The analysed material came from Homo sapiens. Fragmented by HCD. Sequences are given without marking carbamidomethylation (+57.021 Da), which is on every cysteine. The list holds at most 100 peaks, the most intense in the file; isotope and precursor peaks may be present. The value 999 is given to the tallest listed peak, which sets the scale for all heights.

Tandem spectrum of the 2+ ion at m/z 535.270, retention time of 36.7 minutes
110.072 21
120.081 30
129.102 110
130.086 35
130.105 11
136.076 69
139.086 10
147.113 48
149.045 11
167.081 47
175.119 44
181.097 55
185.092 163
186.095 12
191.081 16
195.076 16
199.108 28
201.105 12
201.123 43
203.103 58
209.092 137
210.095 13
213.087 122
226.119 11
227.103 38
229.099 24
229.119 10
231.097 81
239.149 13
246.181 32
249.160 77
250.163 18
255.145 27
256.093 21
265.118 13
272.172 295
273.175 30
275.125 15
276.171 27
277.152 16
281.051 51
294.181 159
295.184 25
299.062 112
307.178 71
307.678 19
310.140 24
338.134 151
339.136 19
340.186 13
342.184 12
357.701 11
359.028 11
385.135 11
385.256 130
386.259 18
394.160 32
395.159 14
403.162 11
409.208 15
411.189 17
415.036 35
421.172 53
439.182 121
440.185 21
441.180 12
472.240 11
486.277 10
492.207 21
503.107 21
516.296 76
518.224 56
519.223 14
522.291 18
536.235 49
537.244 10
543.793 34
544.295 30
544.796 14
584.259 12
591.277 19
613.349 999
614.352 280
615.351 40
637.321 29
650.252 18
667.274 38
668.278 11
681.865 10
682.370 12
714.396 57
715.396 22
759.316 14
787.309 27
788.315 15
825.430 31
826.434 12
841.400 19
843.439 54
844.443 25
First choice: EPETPMLPR
Confidence: 99%
Mods: none | Formula: C46H76N12O15S | Explained intensity: 61% | Bond coverage: 7 of 8 | Source protein: Reticulon-1 (RTN1, Q16799) | Location: 544-552 | Protein's organism: Homo sapiens | Precursor neutral mass: 1068.525 Da | Order taken from the database: E1-P2
Labelled peaks: 175.119 y1 | 272.172 y2 | 385.256 y3 | 516.296 y4 | 613.349 y5 | 307.178 y5++ | 714.396 y6 | 357.701 y6++ | 843.439 y7 | 227.103 b2 | 255.145 y2-NH3 | 825.430 y7-H2O | 209.092 b2-H2O | 338.134 b3-H2O | 439.182 b4-H2O | 667.274 b6-H2O | 199.108 a2 | 201.105 internal PM-CO | 203.103 internal ET-CO | 213.087 internal ET-H2O | 229.099 internal PM | 231.097 internal ET | 342.184 internal PML | 210.095 b2-H2O isotope | 273.175 y2 isotope | 307.678 y5++ isotope | 339.136 b3-H2O isotope | 386.259 y3 isotope | 440.185 b4-H2O isotope | 614.352 y5 isotope | 615.351 y5 2nd isotope | 668.278 b6-H2O isotope | 715.396 y6 isotope | 826.434 y7-H2O isotope | 844.443 y7 isotope